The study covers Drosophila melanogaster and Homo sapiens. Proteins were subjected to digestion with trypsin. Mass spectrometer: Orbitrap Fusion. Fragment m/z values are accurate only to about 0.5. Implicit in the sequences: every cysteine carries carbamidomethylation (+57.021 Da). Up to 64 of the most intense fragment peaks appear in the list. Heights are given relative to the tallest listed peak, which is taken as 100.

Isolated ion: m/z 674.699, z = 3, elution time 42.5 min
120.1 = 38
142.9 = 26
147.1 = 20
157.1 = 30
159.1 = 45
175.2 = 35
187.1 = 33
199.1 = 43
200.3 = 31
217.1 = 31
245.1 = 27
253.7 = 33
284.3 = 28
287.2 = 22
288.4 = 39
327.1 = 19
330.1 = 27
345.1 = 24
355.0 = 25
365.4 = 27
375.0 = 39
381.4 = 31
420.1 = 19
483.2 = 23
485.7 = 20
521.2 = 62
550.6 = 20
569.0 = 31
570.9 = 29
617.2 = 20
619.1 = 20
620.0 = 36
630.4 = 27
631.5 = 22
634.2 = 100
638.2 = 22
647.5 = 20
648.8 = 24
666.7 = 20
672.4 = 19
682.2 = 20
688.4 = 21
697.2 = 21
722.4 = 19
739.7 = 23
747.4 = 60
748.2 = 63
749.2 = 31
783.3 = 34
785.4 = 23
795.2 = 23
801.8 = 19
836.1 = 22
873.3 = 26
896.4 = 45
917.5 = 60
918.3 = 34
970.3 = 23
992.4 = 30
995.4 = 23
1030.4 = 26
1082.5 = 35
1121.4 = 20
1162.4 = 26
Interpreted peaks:
* 147.1 = y1
* 420.1 = y3
* 521.2 = y4
* 634.2 = y5
* 747.4 = y6
* 917.5 = y8
* 783.3 = y13++
* 748.2 = b6
* 992.4 = b8
* 1162.4 = b10
* 801.8 = b14++
* 638.2 = b11++ or y11++
* 120.1 = immonium F
* 749.2 = b6 isotope
* 918.3 = y8 isotope
Peptide call: MPLDYQPFLGLILTCLK
Probability: 99%
Other possibilities: -
Chemical formula: C95H152N20O24S2
Intensity explained: 32%
Backbone bonds with an ion: 10 of 16
Protein's organism: Drosophila melanogaster
Measured neutral mass: 2021.075 Da